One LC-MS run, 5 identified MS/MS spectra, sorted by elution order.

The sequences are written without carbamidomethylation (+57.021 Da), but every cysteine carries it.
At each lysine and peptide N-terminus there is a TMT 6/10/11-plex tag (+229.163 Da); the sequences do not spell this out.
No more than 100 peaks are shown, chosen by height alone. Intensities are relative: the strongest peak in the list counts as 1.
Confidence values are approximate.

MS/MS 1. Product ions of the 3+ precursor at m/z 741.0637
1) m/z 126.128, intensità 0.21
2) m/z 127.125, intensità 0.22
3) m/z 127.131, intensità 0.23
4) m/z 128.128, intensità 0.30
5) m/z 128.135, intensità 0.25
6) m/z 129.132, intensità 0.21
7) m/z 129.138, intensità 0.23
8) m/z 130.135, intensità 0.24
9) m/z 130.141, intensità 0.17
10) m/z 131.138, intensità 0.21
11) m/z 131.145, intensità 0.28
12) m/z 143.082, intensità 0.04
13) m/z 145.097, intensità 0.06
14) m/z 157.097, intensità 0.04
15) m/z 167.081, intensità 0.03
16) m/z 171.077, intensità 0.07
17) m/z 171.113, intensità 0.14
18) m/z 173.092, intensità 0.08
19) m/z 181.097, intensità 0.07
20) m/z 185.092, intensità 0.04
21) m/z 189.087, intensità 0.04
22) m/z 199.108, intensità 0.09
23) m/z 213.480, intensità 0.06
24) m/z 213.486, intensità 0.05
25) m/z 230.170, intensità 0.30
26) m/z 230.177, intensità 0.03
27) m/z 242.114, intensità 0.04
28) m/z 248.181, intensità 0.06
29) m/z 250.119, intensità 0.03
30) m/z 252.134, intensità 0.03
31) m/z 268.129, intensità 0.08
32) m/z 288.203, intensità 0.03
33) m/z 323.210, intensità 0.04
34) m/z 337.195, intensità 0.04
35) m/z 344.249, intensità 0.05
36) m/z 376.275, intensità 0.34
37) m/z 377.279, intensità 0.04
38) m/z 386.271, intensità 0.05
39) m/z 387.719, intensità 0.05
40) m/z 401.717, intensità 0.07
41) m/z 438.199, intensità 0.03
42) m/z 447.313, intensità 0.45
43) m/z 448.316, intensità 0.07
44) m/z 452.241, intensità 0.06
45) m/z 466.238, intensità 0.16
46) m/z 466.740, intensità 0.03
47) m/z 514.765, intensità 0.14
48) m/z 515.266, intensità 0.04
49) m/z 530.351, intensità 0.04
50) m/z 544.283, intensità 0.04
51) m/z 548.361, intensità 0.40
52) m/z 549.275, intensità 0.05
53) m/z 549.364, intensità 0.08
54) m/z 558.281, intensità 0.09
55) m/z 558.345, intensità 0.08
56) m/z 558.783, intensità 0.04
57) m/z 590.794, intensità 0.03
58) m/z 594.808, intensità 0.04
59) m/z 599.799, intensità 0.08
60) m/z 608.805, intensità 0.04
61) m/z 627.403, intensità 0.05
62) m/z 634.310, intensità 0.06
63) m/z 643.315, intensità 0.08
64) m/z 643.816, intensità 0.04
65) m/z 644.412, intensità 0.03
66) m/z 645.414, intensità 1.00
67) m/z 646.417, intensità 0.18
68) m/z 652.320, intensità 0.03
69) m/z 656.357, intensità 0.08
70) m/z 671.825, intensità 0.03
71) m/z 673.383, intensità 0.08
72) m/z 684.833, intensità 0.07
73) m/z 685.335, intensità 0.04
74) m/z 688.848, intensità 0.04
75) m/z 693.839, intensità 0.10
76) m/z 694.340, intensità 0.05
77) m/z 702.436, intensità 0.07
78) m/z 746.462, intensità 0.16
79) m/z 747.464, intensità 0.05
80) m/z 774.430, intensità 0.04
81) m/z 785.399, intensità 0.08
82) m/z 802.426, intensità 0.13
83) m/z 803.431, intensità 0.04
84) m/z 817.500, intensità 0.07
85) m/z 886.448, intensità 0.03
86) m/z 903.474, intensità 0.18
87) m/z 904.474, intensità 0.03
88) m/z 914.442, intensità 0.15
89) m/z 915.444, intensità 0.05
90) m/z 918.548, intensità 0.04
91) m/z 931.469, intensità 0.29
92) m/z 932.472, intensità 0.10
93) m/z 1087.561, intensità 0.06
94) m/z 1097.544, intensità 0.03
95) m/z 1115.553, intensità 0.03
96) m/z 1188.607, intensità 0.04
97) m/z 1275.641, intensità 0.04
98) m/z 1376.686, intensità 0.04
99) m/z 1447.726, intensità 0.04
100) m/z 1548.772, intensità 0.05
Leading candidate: RSAEEEPSTSTATPTAK
Match confidence: confident
Modified residues: only the fixed ones
Explained intensity: 86%
Protein match: RING-type E3 ubiquitin-protein ligase PPIL2 (Ppil2, Q9D787)
Location: 492-508
Fragment matches: 126.128 is tag reporter; 127.125 is tag reporter; 127.131 is tag reporter; 128.128 is tag reporter; 128.135 is tag reporter; 129.132 is tag reporter; 129.138 is tag reporter; 130.135 is tag reporter; 130.141 is tag reporter; 131.138 is tag reporter; 131.145 is tag reporter; 145.097 is TA-CO internal; 157.097 is PS-CO internal; 167.081 is PS-H2O internal; 171.077 is ST-H2O internal; 171.113 is TP-CO internal; 173.092 is TA internal; 181.097 is TP-H2O internal; 185.092 is PS internal; 189.087 is ST internal; 199.108 is TP internal; 230.170 is intact tag; 323.210 is y4++; 337.195 is b4++; 376.275 is y1; 377.279 is y1 13C; 386.271 is b1; 401.717 is b5++; 447.313 is y2; 448.316 is y2 13C; 466.238 is b6++; 466.740 is b6++ 13C; 514.765 is b7++; 515.266 is b7++ 13C; 530.351 is y3-H2O; 548.361 is y3; 549.275 is b8-H2O++; 549.364 is y3 13C; 558.281 is b8++; 558.783 is b8++ 13C; 599.799 is b9-H2O++; 608.805 is b9++; 627.403 is y4-H2O; 643.315 is b10-H2O++; 643.816 is b10-H2O++ 13C; 645.414 is y4; 646.417 is y4 13C; 652.320 is b10++; 656.357 is b4-NH3; 673.383 is b4; 693.839 is b11-H2O++; 694.340 is b11-H2O++ 13C; 746.462 is y5; 747.464 is y5 13C; 774.430 is a5; 785.399 is b5-NH3; 802.426 is b5; 803.431 is b5 13C; 817.500 is y6; 903.474 is a6; 904.474 is a6 13C; 914.442 is b6-NH3; 915.444 is b6-NH3 13C; 918.548 is y7; 931.469 is b6; 932.472 is b6 13C; 1087.561 is a8; 1097.544 is b8-H2O; 1115.553 is b8

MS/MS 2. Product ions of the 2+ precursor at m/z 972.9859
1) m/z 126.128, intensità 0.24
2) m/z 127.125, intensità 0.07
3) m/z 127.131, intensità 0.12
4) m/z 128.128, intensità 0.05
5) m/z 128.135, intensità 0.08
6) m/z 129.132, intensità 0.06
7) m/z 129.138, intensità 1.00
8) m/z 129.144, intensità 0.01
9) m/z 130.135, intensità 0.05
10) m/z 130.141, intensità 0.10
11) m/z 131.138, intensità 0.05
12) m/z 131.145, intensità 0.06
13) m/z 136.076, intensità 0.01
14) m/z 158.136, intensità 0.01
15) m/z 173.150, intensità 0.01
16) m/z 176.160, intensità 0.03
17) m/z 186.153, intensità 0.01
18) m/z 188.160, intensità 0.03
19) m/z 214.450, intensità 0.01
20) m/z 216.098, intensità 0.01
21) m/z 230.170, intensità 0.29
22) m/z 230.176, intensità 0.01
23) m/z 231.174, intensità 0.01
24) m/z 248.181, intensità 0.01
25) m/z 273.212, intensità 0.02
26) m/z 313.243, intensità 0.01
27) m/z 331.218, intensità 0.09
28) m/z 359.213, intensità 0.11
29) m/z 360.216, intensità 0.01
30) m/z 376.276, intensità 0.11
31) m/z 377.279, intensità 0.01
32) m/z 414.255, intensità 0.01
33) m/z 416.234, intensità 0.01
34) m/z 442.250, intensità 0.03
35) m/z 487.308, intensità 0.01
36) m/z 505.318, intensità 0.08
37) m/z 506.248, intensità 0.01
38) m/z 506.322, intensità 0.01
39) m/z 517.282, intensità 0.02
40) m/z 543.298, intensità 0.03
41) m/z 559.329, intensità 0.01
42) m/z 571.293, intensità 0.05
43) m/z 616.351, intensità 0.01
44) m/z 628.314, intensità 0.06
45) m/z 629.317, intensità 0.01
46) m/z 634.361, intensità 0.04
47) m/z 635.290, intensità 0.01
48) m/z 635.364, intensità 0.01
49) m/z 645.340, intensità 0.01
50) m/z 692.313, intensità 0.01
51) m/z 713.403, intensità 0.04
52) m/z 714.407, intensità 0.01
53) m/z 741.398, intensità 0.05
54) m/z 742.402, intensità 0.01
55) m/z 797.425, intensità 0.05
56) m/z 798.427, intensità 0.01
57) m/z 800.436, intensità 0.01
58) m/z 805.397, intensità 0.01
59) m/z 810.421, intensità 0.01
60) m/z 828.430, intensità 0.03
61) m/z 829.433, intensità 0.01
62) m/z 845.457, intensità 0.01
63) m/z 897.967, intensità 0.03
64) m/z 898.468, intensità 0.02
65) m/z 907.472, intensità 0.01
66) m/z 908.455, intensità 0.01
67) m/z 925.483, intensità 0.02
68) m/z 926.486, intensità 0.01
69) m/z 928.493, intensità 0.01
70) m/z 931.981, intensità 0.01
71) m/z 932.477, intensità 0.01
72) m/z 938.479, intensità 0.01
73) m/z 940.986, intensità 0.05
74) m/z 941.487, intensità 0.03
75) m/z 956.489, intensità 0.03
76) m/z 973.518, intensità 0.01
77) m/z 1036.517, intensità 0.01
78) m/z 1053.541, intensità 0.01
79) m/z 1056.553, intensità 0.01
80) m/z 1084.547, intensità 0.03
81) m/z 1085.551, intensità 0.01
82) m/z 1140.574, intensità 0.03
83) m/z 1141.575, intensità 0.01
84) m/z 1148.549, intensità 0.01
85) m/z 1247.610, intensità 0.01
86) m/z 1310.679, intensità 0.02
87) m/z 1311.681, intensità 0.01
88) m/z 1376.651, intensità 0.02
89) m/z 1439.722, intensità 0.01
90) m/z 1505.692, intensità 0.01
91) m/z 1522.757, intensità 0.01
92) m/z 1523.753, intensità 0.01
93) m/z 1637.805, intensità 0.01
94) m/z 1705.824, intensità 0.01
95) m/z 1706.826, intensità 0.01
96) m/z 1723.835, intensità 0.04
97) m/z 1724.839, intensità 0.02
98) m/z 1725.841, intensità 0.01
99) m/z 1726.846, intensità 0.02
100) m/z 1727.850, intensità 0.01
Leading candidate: EM[Oxidation]EGLSQQYEEK
Match confidence: confident
Modified residues: oxidation on M2
Explained intensity: 86%
Protein match: Myosin-11 (Myh11, O08638)
Location: 1400-1411
Fragment matches: 126.128 is tag reporter; 127.125 is tag reporter; 127.131 is tag reporter; 128.128 is tag reporter; 128.135 is tag reporter; 129.132 is tag reporter; 129.138 is tag reporter; 129.144 is tag reporter; 130.135 is tag reporter; 130.141 is tag reporter; 131.138 is tag reporter; 131.145 is tag reporter; 136.076 is immonium Y; 230.170 is intact tag; 231.174 is intact tag 13C; 331.218 is a1; 359.213 is b1; 360.216 is b1 13C; 376.276 is y1; 377.279 is y1 13C; 442.250 is b2-CH4SO; 487.308 is y2-H2O; 505.318 is y2; 506.248 is b2; 506.322 is y2 13C; 571.293 is b3-CH4SO; 616.351 is y3-H2O; 628.314 is b4-CH4SO; 629.317 is b4-CH4SO 13C; 634.361 is y3; 635.290 is b3; 635.364 is y3 13C; 692.313 is b4; 741.398 is b5-CH4SO; 742.402 is b5-CH4SO 13C; 797.425 is y4; 798.427 is y4 13C; 805.397 is b5; 828.430 is b6-CH4SO; 829.433 is b6-CH4SO 13C; 907.472 is y5-H2O; 908.455 is y5-NH3; 925.483 is y5; 926.486 is y5 13C; 940.986 is parent-CH4SO++; 941.487 is parent-CH4SO++ 13C; 956.489 is b7-CH4SO; 1036.517 is y6-NH3; 1053.541 is y6; 1084.547 is b8-CH4SO; 1085.551 is b8-CH4SO 13C; 1140.574 is y7; 1141.575 is y7 13C; 1148.549 is b8; 1247.610 is b9-CH4SO; 1310.679 is y9; 1311.681 is y9 13C; 1376.651 is b10-CH4SO; 1439.722 is y10; 1505.692 is b11-CH4SO; 1522.757 is y11-CH4SO; 1523.753 is y11-CH4SO 13C

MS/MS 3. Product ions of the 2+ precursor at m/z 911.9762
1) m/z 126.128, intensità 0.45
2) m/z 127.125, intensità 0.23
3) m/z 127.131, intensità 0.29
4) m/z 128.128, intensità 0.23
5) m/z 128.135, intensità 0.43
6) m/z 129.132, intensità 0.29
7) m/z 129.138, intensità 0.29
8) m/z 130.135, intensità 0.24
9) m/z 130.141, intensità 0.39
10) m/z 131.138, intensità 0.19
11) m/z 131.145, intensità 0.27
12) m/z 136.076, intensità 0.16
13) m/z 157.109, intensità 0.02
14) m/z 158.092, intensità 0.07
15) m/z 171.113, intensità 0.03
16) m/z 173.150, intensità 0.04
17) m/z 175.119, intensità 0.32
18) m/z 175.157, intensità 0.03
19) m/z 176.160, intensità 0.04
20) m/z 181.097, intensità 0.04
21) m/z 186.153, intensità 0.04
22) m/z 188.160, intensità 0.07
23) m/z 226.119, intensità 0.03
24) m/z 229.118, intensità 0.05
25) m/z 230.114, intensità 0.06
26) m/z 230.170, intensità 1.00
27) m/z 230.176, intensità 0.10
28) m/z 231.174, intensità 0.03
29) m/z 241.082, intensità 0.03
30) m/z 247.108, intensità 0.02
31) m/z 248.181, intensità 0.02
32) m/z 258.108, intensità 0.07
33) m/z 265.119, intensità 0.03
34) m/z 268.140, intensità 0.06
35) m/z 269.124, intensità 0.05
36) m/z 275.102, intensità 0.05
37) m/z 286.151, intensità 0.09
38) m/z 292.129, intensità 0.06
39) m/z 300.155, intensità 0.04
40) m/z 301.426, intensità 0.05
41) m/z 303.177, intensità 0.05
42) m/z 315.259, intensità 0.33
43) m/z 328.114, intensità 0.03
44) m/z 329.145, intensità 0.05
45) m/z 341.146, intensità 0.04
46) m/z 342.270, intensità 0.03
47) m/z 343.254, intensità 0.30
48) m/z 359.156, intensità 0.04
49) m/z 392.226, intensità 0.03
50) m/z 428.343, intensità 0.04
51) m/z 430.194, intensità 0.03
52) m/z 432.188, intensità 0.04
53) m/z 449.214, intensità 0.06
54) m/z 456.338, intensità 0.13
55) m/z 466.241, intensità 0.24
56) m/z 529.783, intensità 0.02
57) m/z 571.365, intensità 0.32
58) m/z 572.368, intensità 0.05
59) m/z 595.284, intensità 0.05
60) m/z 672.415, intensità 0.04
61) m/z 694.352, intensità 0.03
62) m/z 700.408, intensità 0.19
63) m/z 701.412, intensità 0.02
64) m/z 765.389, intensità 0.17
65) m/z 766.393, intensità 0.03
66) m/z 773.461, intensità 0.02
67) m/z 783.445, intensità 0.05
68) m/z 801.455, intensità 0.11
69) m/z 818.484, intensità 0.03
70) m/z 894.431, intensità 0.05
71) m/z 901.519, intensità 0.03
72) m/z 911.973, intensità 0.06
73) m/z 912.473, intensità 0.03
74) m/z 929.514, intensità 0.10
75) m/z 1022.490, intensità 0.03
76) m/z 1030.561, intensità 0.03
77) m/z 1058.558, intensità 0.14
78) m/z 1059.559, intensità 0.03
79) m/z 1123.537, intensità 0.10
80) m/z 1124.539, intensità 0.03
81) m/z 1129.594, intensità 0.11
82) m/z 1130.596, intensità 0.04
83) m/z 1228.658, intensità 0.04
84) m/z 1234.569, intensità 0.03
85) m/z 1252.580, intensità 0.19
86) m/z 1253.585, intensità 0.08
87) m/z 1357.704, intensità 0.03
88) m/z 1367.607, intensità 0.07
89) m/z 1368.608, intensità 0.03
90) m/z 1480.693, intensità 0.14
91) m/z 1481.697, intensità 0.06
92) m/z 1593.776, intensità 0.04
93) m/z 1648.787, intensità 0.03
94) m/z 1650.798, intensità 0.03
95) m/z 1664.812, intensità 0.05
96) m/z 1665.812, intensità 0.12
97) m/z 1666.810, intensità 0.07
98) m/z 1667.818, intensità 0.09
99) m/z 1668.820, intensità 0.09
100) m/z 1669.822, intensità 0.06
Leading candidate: ILDETQEAVEYQR
Match confidence: confident
Modified residues: only the fixed ones
Explained intensity: 86%
Protein match: Charged multivesicular body protein 6 (Chmp6, P0C0A3)
Location: 126-138
Fragment matches: 126.128 is tag reporter; 127.125 is tag reporter; 127.131 is tag reporter; 128.128 is tag reporter; 128.135 is tag reporter; 129.132 is tag reporter; 129.138 is tag reporter; 130.135 is tag reporter; 130.141 is tag reporter; 131.138 is tag reporter; 131.145 is tag reporter; 136.076 is immonium Y; 157.109 is y1-H2O; 158.092 is y1-NH3; 171.113 is AV internal; 175.119 is y1; 229.118 is LD internal; 230.114 is TQ internal; 230.170 is intact tag; 231.174 is intact tag 13C; 258.108 is QE internal; 286.151 is y2-NH3; 292.129 is YQ internal; 300.155 is EAV internal; 303.177 is y2; 315.259 is a1; 329.145 is QEA internal; 341.146 is ETQ-H2O internal; 343.254 is b1; 359.156 is ETQ internal; 428.343 is a2; 430.194 is TQEA internal; 449.214 is y3-NH3; 456.338 is b2; 466.241 is y3; 571.365 is b3; 572.368 is b3 13C; 595.284 is y4; 672.415 is a4; 694.352 is y5; 700.408 is b4; 701.412 is b4 13C; 765.389 is y6; 766.393 is y6 13C; 773.461 is a5; 783.445 is b5-H2O; 801.455 is b5; 894.431 is y7; 901.519 is a6; 911.973 is parent++; 912.473 is parent++ 13C; 929.514 is b6; 1022.490 is y8; 1030.561 is a7; 1058.558 is b7; 1059.559 is b7 13C; 1123.537 is y9; 1124.539 is y9 13C; 1129.594 is b8; 1130.596 is b8 13C; 1228.658 is b9; 1234.569 is y10-H2O; 1252.580 is y10; 1253.585 is y10 13C; 1357.704 is b10; 1367.607 is y11; 1368.608 is y11 13C; 1480.693 is y12; 1481.697 is y12 13C

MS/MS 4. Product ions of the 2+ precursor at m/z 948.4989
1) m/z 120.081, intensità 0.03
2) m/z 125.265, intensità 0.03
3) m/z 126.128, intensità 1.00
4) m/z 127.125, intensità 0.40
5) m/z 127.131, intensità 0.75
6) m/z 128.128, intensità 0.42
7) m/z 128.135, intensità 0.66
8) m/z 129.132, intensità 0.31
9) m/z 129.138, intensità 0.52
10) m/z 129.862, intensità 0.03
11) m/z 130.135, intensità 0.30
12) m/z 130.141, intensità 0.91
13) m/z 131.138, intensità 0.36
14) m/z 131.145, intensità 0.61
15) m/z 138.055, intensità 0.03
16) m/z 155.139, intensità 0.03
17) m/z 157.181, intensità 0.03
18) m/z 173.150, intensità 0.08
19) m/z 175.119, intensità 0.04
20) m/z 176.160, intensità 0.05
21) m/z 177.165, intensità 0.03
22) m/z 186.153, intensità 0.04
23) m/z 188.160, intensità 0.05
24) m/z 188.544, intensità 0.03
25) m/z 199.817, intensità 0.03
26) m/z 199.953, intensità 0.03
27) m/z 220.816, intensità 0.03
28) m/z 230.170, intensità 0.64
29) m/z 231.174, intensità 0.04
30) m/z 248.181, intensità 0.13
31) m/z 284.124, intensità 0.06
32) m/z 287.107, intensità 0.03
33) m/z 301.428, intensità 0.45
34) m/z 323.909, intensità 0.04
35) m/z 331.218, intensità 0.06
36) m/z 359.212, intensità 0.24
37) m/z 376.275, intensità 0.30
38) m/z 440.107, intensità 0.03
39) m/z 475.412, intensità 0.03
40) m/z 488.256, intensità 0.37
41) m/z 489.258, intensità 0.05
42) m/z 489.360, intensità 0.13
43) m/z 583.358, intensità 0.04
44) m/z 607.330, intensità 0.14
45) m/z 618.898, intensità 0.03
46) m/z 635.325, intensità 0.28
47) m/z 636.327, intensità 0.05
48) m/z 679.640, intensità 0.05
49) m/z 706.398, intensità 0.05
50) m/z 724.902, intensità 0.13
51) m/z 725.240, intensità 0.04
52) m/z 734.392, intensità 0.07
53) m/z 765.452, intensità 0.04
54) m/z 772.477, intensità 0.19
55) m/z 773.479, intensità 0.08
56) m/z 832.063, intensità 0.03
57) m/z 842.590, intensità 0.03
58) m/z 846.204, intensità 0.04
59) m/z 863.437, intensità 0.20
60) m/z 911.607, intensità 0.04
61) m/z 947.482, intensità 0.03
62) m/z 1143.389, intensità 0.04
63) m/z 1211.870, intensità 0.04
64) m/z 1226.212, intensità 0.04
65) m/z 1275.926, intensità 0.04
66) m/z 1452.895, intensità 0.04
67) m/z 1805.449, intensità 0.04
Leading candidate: EEFVETCPGELK
Match confidence: confident
Modified residues: only the fixed ones
Explained intensity: 82%
Protein match: Microtubule-associated protein 2 (Map2, P20357)
Location: 1273-1284
Fragment matches: 120.081 is immonium F; 126.128 is tag reporter; 127.125 is tag reporter; 127.131 is tag reporter; 128.128 is tag reporter; 128.135 is tag reporter; 129.132 is tag reporter; 129.138 is tag reporter; 130.135 is tag reporter; 130.141 is tag reporter; 131.138 is tag reporter; 131.145 is tag reporter; 230.170 is intact tag; 231.174 is intact tag 13C; 284.124 is PGE internal; 331.218 is a1; 359.212 is b1; 376.275 is y1; 488.256 is b2; 489.258 is b2 13C; 489.360 is y2; 607.330 is a3; 635.325 is b3; 636.327 is b3 13C; 706.398 is a4; 734.392 is b4; 772.477 is y5; 773.479 is y5 13C; 863.437 is b5

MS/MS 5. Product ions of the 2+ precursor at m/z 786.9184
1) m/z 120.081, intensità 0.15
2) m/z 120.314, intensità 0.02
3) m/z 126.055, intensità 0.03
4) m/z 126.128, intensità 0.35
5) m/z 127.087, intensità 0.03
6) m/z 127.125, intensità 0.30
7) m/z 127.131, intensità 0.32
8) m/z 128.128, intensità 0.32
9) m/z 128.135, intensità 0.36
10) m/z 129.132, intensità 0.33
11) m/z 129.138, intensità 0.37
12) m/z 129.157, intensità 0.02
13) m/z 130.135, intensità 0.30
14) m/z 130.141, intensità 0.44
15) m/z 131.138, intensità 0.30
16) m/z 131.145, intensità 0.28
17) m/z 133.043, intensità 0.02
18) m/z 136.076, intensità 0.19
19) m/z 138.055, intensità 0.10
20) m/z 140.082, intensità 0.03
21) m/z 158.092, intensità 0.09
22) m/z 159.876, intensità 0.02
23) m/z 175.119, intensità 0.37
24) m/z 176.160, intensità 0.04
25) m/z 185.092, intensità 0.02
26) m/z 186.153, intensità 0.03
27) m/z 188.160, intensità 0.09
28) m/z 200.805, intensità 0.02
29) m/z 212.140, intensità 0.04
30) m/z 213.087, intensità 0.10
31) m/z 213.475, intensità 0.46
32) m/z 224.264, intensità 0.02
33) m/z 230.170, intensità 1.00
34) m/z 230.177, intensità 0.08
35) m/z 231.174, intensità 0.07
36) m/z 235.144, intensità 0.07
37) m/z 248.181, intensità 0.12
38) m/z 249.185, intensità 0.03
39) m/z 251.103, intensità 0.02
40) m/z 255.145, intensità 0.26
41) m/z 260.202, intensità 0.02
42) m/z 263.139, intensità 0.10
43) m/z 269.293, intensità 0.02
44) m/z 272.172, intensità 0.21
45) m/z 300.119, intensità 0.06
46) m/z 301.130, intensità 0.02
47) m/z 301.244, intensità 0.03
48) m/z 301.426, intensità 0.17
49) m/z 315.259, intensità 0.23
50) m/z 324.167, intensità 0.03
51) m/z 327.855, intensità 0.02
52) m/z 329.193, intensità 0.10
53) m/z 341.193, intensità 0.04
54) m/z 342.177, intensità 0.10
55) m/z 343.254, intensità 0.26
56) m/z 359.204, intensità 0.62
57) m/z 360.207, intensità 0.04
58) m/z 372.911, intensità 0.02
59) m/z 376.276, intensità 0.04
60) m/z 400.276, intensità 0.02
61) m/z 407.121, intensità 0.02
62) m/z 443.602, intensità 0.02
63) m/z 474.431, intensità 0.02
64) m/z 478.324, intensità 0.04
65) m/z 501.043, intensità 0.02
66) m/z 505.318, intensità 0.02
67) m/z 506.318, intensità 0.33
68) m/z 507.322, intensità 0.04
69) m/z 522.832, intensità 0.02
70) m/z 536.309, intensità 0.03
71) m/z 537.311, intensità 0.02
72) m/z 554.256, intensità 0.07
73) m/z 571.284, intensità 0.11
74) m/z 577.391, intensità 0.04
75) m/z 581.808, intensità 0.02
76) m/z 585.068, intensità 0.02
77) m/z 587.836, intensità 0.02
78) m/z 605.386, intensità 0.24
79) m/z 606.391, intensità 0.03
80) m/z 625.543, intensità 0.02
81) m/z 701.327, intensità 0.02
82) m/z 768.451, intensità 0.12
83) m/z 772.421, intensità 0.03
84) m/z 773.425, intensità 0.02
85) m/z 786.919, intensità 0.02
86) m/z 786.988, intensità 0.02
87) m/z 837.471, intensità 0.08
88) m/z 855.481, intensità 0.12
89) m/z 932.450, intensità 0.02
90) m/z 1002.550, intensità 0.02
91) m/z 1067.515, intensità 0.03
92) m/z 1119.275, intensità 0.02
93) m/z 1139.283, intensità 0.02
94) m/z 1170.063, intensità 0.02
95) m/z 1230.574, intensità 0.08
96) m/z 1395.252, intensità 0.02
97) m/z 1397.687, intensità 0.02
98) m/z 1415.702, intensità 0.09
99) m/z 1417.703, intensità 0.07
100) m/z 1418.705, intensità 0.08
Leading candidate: IYVYSFPDSPR
Match confidence: confident
Modified residues: only the fixed ones
Explained intensity: 79%
Protein match: WD repeat domain phosphoinositide-interacting protein 4 (Wdr45, Q91VM3)
Location: 123-133
Fragment matches: 120.081 is immonium F; 126.128 is tag reporter; 127.125 is tag reporter; 127.131 is tag reporter; 128.128 is tag reporter; 128.135 is tag reporter; 129.132 is tag reporter; 129.138 is tag reporter; 130.135 is tag reporter; 130.141 is tag reporter; 131.138 is tag reporter; 131.145 is tag reporter; 136.076 is immonium Y; 158.092 is y1-NH3; 175.119 is y1; 185.092 is SP internal; 213.087 is PD internal; 230.170 is intact tag; 231.174 is intact tag 13C; 235.144 is YV-CO internal; 251.103 is YS internal; 255.145 is y2-NH3; 263.139 is YV internal; 272.172 is y2; 300.119 is PDS internal; 315.259 is a1; 341.193 is y3-H2O; 342.177 is y3-NH3; 343.254 is b1; 359.204 is y3; 360.207 is y3 13C; 478.324 is a2; 506.318 is b2; 507.322 is b2 13C; 554.256 is y5-NH3; 571.284 is y5; 577.391 is a3; 605.386 is b3; 606.391 is b3 13C; 701.327 is y6-NH3; 768.451 is b4; 786.919 is parent++; 837.471 is b5-H2O; 855.481 is b5; 1002.550 is b6; 1067.515 is y9; 1230.574 is y10

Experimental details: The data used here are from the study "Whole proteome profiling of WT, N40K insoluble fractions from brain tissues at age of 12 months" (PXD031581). The sample analysed here came from Mus musculus. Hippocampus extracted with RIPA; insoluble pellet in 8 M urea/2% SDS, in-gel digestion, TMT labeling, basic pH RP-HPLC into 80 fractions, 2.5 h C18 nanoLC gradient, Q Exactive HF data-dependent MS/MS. Cleavage enzyme: trypsin. The measurements used Q Exactive HF as the mass spectrometer and HCD for fragmentation.